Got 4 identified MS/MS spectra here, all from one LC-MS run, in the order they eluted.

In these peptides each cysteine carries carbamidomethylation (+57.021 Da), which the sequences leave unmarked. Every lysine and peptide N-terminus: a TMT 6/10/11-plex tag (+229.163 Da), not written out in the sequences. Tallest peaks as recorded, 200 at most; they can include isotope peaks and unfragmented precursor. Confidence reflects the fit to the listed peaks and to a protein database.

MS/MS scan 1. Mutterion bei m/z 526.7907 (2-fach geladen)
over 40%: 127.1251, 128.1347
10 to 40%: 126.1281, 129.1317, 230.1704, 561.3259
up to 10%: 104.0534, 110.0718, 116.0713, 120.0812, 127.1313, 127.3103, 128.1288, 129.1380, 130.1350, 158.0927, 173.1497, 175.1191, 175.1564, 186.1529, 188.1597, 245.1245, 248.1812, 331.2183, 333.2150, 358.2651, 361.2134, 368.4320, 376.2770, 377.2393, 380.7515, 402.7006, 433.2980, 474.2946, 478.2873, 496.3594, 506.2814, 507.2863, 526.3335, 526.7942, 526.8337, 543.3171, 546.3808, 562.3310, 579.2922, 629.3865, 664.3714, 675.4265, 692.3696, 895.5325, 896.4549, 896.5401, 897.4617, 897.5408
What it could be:
1. MLSMVSR	good, 95%
Modifications: only the fixed ones
Molecular formula: C41[13C]4H82N11[15N]O12S2
Explained intensity: 79%
Protein match: Cytochrome c oxidase subunit NDUFA4 (ndufa4a, Q7ZTT8)
Position in protein: 1-7
Matched peaks:
128.13 → reporter
127.13 → reporter
230.17 → intact tag
129.13 → reporter
126.13 → reporter
561.33 → b3
175.12 → y1
692.37 → b4
128.13 → reporter
158.09 → y1-NH3
129.14 → reporter
361.21 → b1
127.13 → reporter
333.22 → a1
245.12 → y2-NH3
474.29 → b2
543.32 → b3-H2O
664.37 → a4
526.79 → prec^2+
130.14 → reporter
562.33 → b3 isotope
579.29 → y5
104.05 → M immonium

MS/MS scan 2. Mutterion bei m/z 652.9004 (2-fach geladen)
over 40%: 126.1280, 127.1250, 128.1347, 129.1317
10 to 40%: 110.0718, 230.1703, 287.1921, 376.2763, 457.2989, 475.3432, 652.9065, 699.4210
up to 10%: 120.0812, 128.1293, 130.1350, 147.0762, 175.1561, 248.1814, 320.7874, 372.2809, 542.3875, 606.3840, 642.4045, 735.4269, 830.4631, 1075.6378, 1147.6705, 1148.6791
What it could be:
1. GLGLEMVK	firm, 99%
Modifications: only the fixed ones
Molecular formula: C53[13C]8H107N11[15N]2O15S
Explained intensity: 90%
Matched peaks:
127.13 → reporter
129.13 → reporter
128.13 → reporter
126.13 → reporter
230.17 → intact tag
376.28 → y1
699.42 → b5
457.30 → b3
652.91 → prec^2+
287.19 → b1
475.34 → y2
606.38 → y3
830.46 → b6
128.13 → reporter
130.14 → reporter
735.43 → y4
372.28 → a2

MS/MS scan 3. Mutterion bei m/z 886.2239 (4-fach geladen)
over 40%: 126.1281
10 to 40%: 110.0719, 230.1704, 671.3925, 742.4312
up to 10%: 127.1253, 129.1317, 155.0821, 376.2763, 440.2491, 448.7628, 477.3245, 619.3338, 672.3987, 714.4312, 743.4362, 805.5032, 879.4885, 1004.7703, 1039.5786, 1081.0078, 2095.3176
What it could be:
1. ALQEAHQQTLDDLQSEEDKVNTLTK	good, 90%
Modifications: only the fixed ones
Molecular formula: C143[13C]12H256N37[15N]3O53
Explained intensity: 91%
Matched peaks:
126.13 → reporter
742.43 → b5
110.07 → H immonium
671.39 → b4
230.17 → intact tag
879.49 → b6
376.28 → y1
743.44 → b5 isotope
672.40 → b4 isotope
127.13 → reporter
1039.58 → y14^2+
477.32 → y2
714.43 → a5
805.50 → y5
129.13 → reporter
440.25 → b6^2+

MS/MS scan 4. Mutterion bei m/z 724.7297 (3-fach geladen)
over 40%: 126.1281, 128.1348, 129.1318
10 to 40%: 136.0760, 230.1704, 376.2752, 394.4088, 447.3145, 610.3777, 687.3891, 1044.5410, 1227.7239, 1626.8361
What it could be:
1. QLESIDELYLEYAK	good, 90%
Modifications: only the fixed ones
Molecular formula: C94[13C]8H160N18[15N]2O31
Explained intensity: 87%
Protein match: Alpha-actinin-4 isoform X2 (actn4, A0A8M9QL95)
Position in protein: 512-525
Matched peaks:
126.13 → reporter
129.13 → reporter
128.13 → reporter
136.08 → Y immonium
376.28 → y1
447.31 → y2
1044.54 → b7
230.17 → intact tag
687.39 → b4
610.38 → y3

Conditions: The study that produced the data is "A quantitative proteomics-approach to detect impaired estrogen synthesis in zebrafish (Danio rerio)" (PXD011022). The biological source of the sample is Danio rerio. Proteins were proteolysed with trypsin. Run on Q Exactive.